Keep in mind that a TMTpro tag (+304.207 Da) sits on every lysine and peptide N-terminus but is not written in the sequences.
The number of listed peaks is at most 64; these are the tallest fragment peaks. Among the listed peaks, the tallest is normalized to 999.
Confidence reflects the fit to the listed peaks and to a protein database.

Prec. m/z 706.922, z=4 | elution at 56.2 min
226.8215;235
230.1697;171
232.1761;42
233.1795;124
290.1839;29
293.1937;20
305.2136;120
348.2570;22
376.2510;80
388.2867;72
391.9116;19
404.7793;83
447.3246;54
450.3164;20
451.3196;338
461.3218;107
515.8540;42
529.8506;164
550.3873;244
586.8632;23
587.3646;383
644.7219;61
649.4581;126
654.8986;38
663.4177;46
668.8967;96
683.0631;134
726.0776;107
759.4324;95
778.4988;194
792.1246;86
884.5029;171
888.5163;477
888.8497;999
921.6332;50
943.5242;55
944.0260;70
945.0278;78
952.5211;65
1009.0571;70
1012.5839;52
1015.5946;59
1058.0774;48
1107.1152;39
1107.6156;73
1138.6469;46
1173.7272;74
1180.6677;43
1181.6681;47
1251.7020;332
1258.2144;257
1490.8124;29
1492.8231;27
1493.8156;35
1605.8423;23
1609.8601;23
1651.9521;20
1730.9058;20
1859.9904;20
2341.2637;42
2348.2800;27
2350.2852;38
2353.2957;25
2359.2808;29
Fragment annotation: 451.3196 (y1 +K); 550.3873 (y2 +V); 649.4581 (y3 +V); 778.4988 (y4 +E); 663.4177 (y6^2+ +KD); 1651.9521 (y8 +YY); 952.5211 (y10^2+ +HD); 1009.0571 (y11^2+ +L); 376.2510 (b1 +A); 404.7793 (b2^2+ +K); 921.6332 (b3 +L); 461.3218 (b3^2+); 529.8506 (b4^2+ +H); 1173.7272 (b5 +D); 587.3646 (b5^2+); 391.9116 (b5^3+); 668.8967 (b6^2+ +Y); 644.7219 (b8^3+ +YK); 683.0631 (b9^3+ +D); 726.0776 (b10^3+ +E); 792.1246 (b12^3+ +VV); 654.8986 (y6-NH3^2+); 943.5242 (y10-H2O^2+); 348.2570 (a1); 759.4324 (int YYK); 305.2136 (whole tag); 944.0260 (y10-H2O^2+ isotope)
Candidates:
* AKLHDYYKDEVVK [99%]
Calculated mass: 2823.6641 Da
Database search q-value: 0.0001

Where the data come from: The digest was prepared with trypsin. Which instrument? Orbitrap Fusion Lumos.